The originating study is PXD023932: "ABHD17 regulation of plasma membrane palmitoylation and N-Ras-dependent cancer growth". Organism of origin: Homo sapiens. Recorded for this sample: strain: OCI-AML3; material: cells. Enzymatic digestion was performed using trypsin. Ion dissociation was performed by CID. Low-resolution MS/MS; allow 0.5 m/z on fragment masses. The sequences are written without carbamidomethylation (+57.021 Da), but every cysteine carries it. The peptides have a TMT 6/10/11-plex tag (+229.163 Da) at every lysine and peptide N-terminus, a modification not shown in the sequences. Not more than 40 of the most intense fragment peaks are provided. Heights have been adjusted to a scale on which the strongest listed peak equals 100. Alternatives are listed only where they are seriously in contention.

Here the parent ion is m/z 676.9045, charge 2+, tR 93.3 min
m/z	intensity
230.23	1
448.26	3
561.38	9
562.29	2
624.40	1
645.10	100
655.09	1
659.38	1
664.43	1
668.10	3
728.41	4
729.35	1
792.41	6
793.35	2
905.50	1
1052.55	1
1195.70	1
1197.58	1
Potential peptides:
1) AFLPAM(+15.99)TK, 90%
Mods: oxidation on M6
Molecular formula: C57[13C]8H107N11[15N]2O15S
Monoisotopic mass: 1351.7939 Da
Mass error: +0.4 ppm
Share of listed intensity explained: 18%
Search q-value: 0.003
From protein: Estradiol 17-beta-dehydrogenase 11 (HSD17B11, Q8NBQ5)
Location: 154-161
Measured neutral mass: 1351.794 Da
Peak annotations: 448.26 = b2, 561.38 = b3, 562.29 = b3 13C, 624.40 = y3, 668.10 = precursor-H2O²⁺, 792.41 = y5, 793.35 = y5 13C